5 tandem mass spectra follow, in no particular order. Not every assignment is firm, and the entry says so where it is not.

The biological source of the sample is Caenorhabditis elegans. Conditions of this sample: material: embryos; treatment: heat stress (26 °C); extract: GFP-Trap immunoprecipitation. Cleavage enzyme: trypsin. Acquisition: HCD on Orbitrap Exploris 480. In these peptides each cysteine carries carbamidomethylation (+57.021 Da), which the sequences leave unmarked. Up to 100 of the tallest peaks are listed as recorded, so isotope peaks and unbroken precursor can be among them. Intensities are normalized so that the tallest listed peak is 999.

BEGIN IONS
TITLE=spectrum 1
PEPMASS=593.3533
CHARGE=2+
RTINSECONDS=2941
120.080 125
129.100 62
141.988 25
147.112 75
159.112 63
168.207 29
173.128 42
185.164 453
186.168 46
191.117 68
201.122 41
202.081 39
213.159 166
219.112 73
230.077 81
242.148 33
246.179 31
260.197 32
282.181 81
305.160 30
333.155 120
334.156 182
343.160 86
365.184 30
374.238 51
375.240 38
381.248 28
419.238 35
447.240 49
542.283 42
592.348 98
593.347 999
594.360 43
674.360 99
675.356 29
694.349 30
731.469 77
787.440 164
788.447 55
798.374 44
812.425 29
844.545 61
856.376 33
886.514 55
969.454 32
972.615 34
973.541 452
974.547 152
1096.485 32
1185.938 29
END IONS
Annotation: {"593.347": "precursor^2+", "185.164": "a2", "973.541": "y8", "213.159": "b2", "787.440": "y6", "974.547": "y8 M+1", "674.360": "y5", "282.181": "b3-H2O", "147.112": "y1", "129.100": "y1-H2O", "788.447": "y6 M+1", "886.514": "y7", "186.168": "a2 M+1", "173.128": "int. LS-CO", "201.122": "int. LS", "246.179": "y2", "381.248": "b4-H2O"}
Peptide: VLSVINQWVK - 98%
Elemental formula: C56H92N14O14; Cleavages seen: 6 of 9; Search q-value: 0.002

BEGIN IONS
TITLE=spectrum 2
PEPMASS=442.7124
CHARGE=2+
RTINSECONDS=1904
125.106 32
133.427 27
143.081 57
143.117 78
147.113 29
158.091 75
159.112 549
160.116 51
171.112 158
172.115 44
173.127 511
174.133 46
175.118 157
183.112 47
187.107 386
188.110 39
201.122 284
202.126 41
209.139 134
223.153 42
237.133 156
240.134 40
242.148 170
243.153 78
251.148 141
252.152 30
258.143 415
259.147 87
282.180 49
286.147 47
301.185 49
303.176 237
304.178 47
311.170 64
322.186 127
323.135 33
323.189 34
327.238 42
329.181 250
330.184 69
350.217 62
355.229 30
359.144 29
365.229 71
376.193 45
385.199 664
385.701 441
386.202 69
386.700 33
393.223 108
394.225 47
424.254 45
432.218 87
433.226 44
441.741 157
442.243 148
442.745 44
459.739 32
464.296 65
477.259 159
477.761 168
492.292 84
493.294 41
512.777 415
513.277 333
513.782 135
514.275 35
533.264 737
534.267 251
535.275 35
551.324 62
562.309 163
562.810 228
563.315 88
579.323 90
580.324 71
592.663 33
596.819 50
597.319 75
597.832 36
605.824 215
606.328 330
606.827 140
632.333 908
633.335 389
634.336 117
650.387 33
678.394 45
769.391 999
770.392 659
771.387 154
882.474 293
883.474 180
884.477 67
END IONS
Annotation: nothing assigned
Peptide: unknown

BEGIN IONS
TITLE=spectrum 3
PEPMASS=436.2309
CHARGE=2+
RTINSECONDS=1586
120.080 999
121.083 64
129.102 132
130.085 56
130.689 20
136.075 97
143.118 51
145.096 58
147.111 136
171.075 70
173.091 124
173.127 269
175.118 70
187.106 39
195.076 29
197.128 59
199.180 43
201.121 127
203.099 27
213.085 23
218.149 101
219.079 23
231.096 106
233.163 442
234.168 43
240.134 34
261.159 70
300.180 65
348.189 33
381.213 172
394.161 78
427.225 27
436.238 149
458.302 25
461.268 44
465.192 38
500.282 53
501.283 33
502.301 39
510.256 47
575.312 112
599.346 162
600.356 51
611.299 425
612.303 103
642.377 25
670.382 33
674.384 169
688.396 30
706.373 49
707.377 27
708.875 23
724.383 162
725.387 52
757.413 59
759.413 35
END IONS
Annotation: {"120.080": "imm F", "233.163": "a2", "611.299": "y5", "381.213": "y3", "724.383": "y6", "147.111": "y1", "129.102": "y1-H2O", "201.121": "y2-NH3", "231.096": "int. TE", "612.303": "y5 M+1", "218.149": "y2", "136.075": "imm Y", "394.161": "int. TEY", "261.159": "b2", "121.083": "imm F M+1", "130.085": "y1-NH3", "725.387": "y6 M+1", "706.373": "y6-H2O", "510.256": "y4", "234.168": "a2 M+1", "427.225": "precursor-H2O^2+", "707.377": "y6-H2O M+1", "213.085": "int. TE-H2O"}
Peptide: FLTEYAK - 98%
Elemental formula: C42H62N8O12; Cleavages seen: 6 of 6; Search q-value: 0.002

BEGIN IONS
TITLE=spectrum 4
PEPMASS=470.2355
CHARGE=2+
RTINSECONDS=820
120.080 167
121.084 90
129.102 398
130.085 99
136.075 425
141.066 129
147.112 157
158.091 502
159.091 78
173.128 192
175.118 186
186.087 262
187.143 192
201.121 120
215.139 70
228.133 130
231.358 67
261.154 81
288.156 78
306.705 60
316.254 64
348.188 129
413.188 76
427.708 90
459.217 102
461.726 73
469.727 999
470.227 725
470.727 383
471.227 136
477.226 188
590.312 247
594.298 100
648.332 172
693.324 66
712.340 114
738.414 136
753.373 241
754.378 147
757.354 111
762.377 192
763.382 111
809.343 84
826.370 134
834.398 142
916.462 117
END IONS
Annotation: nothing assigned
Peptide: no peptide assigned

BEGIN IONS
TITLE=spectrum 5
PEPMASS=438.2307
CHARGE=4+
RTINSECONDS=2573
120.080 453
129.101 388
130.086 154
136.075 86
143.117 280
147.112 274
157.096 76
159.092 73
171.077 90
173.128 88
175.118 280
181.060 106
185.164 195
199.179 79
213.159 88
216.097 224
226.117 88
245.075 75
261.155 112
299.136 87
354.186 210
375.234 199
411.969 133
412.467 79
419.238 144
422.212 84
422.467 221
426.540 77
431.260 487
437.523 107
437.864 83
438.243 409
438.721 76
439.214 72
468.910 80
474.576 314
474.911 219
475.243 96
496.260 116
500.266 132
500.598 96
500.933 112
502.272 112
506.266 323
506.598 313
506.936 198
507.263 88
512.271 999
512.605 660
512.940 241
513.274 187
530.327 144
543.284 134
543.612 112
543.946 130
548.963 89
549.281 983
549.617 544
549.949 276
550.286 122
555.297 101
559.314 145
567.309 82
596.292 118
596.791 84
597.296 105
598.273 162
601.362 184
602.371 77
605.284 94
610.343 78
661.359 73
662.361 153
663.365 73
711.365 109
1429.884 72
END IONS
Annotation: nothing assigned
Peptide: none found